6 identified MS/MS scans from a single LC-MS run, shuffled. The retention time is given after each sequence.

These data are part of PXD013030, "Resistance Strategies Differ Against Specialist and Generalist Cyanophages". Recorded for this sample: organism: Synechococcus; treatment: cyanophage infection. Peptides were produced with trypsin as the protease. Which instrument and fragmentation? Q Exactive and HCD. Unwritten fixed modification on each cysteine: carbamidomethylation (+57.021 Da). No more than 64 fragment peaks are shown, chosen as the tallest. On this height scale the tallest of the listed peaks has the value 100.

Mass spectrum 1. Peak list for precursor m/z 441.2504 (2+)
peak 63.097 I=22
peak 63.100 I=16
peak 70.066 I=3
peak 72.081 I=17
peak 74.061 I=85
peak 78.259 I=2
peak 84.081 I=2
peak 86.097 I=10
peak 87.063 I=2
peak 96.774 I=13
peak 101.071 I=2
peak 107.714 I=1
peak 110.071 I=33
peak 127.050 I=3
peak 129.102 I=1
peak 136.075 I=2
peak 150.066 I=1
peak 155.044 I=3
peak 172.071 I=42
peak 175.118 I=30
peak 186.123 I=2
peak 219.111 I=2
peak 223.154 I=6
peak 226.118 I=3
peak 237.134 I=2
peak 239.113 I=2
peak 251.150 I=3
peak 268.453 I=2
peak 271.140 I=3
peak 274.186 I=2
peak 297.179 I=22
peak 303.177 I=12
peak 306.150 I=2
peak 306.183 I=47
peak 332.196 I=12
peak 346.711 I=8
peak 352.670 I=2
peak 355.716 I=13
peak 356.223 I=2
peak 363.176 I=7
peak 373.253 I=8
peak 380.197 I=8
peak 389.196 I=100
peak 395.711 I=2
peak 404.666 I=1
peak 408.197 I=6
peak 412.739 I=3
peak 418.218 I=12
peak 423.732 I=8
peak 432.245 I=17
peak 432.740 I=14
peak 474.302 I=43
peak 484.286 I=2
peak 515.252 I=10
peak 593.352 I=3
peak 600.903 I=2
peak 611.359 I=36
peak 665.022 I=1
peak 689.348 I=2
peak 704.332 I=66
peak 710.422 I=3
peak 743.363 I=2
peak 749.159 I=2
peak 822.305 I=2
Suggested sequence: GNVHTVVR - very strong
Ions assigned: immonium V at 72.081, immonium T at 74.061, immonium H at 110.071, b2-NH3 at 155.044, b2 at 172.071, y1 at 175.118, internal VH at 237.134, internal HT at 239.113, b3 at 271.140, y2 at 274.186, y5-H2O++ at 297.179, y5++ at 306.183, y6-H2O++ at 346.711, y6++ at 355.716, y3 at 373.253, b4 at 408.197, y7++ at 412.739, precursor-H2O++ at 432.245, precursor-NH3++ at 432.740, y4 at 474.302, y5-H2O at 593.352, y5 at 611.359, y6 at 710.422
Retention time: 49.3 min

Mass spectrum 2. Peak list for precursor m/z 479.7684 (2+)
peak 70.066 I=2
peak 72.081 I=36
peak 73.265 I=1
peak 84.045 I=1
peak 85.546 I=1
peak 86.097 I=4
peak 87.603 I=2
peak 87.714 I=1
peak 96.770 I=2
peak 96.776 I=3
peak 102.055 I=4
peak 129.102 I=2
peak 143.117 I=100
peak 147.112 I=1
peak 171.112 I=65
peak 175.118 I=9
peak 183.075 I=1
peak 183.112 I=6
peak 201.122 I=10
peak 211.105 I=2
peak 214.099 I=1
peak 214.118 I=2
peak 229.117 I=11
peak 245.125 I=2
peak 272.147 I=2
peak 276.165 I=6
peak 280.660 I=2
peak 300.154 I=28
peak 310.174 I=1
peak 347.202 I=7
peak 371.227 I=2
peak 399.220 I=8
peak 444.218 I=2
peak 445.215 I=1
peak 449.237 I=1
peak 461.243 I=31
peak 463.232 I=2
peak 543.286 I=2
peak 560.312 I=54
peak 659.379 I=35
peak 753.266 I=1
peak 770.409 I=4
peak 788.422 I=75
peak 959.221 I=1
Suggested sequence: AVEVVNATR - very strong
Ions assigned: immonium V at 72.081, immonium E-H2O at 84.045, immonium E at 102.055, a2 at 143.117, b2 at 171.112, y1 at 175.118, internal VE-CO at 201.122, internal VE-H2O at 211.105, internal VN at 214.118, internal VE at 229.117, y5-NH3++ at 272.147, y2 at 276.165, y5++ at 280.660, b3 at 300.154, y3 at 347.202, a4 at 371.227, b4 at 399.220, y4-NH3 at 444.218, y4 at 461.243, y5-NH3 at 543.286, y5 at 560.312, y6 at 659.379, y7-H2O at 770.409, y7 at 788.422
Retention time: 72.5 min

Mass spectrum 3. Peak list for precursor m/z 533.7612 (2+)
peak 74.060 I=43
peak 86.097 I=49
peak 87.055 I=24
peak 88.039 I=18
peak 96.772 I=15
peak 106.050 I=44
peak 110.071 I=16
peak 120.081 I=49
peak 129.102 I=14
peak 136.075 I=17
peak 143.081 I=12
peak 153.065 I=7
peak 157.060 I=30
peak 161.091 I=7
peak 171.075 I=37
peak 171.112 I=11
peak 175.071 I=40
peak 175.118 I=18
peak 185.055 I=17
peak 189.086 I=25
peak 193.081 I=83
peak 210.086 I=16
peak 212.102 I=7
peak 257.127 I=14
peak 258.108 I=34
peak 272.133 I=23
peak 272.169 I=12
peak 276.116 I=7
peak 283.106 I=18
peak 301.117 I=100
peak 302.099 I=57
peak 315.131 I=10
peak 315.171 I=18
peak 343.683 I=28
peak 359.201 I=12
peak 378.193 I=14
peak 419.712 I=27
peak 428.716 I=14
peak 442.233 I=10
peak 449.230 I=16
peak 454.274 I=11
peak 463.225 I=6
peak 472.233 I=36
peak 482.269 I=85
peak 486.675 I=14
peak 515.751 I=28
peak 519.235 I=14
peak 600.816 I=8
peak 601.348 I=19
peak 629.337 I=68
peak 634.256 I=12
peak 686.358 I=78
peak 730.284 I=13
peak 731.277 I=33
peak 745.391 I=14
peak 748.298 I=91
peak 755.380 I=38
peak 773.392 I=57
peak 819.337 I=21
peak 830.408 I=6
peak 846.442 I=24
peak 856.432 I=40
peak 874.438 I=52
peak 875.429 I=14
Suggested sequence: RDPLFGSTSS - very strong
Ions assigned: immonium T at 74.060, immonium L/I at 86.097, y1-H2O at 88.039, y1 at 106.050, immonium F at 120.081, internal ST-CO at 161.091, internal ST-H2O at 171.075, y2-H2O at 175.071, internal ST at 189.086, y2 at 193.081, b2 at 272.133, y3-H2O at 276.116, b5++ at 315.171, b6++ at 343.683, b7-H2O++ at 378.193, b8-H2O++ at 428.716, a4 at 454.274, b9-H2O++ at 472.233, b4 at 482.269, b5 at 629.337, b6 at 686.358, a7 at 745.391, b7-H2O at 755.380, b7 at 773.392, a8 at 846.442, b8-H2O at 856.432, b8 at 874.438
Retention time: 107.9 min

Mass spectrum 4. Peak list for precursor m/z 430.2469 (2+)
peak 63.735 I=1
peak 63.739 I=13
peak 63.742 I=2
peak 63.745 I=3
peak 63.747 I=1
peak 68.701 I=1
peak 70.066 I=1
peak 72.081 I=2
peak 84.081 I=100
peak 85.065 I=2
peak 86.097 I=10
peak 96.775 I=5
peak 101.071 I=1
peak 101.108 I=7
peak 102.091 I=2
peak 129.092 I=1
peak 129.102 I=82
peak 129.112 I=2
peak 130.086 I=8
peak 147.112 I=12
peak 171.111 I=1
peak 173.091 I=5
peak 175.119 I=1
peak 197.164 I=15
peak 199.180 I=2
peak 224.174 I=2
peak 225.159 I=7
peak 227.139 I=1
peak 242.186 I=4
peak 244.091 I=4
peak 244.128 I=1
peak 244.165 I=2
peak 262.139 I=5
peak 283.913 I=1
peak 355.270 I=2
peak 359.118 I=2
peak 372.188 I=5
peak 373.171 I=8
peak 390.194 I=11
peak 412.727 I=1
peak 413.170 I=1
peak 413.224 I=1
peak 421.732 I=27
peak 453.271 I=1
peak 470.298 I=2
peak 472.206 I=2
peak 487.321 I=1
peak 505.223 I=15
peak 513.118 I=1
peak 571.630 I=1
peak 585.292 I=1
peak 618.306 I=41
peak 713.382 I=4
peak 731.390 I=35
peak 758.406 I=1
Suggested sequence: KLIDQDK - very strong
Ions assigned: immonium K-NH3 at 84.081, immonium L/I at 86.097, immonium Q at 101.071, a1 at 101.108, y1-H2O at 129.102, y1-NH3 at 130.086, y1 at 147.112, b2-H2O at 224.174, b2-NH3 at 225.159, b4-NH3++ at 227.139, b2 at 242.186, internal DQ at 244.091, y2-H2O at 244.128, y2 at 262.139, b3 at 355.270, internal DQD at 359.118, y3-H2O at 372.188, y3-NH3 at 373.171, y3 at 390.194, precursor-NH3++ at 421.732, b4-NH3 at 453.271, b4 at 470.298, y4 at 505.223, y5 at 618.306, b6 at 713.382, y6 at 731.390
Retention time: 49.8 min

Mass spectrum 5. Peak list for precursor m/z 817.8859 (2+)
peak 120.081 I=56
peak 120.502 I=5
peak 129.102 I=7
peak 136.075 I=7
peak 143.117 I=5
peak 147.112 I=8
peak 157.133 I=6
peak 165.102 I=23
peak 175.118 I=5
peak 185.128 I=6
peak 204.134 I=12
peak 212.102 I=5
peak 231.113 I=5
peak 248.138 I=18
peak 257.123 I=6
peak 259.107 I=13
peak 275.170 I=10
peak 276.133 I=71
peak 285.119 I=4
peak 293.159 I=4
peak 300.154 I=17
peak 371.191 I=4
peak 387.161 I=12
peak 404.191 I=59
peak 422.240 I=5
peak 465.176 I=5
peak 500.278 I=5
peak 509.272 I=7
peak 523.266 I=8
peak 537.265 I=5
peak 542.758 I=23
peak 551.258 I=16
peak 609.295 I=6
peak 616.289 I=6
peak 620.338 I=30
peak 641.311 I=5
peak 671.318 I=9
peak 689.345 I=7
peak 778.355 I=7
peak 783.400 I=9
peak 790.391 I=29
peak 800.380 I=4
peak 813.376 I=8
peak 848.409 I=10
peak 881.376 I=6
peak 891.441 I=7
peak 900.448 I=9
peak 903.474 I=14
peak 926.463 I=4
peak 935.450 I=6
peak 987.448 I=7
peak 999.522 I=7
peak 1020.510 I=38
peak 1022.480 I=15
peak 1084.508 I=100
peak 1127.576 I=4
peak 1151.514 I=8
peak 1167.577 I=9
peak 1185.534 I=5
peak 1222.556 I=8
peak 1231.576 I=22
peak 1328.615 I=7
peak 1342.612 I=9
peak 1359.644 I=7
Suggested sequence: FQQFPGM[Oxidation]YPTFAGK - very strong
Ions assigned: immonium F at 120.081, y1-H2O at 129.102, immonium Y at 136.075, y1 at 147.112, y2 at 204.134, a2 at 248.138, internal QQ at 257.123, b2-NH3 at 259.107, y3 at 275.170, b2 at 276.133, b3-NH3 at 387.161, b3 at 404.191, y4 at 422.240, internal PGM[Oxidation]Y at 465.176, a4 at 523.266, y10++ at 542.758, b4 at 551.258, y11++ at 616.289, y6 at 620.338, y12-H2O++ at 671.318, y7 at 783.400, y9 at 987.448, y10-CH4SO at 1020.510, y10 at 1084.508, y11-CH4SO at 1167.577, y11 at 1231.576, y12 at 1359.644
Retention time: 165.6 min

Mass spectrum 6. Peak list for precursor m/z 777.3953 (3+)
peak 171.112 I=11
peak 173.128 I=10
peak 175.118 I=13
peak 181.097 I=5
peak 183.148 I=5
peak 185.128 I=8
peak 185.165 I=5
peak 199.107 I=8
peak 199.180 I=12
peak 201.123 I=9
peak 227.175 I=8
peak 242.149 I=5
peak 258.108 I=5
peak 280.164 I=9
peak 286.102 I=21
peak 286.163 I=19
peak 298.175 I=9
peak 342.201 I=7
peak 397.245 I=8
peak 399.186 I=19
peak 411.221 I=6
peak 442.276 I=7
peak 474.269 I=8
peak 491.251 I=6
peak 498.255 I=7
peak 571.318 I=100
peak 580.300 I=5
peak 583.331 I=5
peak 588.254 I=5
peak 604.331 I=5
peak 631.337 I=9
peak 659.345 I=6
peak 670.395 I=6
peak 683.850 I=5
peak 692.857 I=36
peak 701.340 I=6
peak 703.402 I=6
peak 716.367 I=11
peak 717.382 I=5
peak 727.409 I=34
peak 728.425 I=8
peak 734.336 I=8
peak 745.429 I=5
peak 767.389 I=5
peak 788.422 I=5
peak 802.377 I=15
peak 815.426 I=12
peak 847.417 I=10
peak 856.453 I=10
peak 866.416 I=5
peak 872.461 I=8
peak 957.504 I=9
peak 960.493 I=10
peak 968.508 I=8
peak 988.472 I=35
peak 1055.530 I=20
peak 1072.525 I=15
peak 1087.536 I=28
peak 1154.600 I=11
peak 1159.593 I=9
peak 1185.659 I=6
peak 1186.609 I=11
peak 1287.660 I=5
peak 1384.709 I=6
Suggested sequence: ILDYVDQLQAVDTEGVPPTTR - very strong
Ions assigned: y1 at 175.118, a2 at 199.180, b2 at 227.175, y5++ at 286.163, b3 at 342.201, y4 at 474.269, internal LDYV at 491.251, y5 at 571.318, b5 at 604.331, y7 at 727.409, b7 at 847.417, y8 at 856.453, y9 at 957.504, b8 at 960.493, y10 at 1072.525, b10 at 1159.593
Retention time: 192.6 min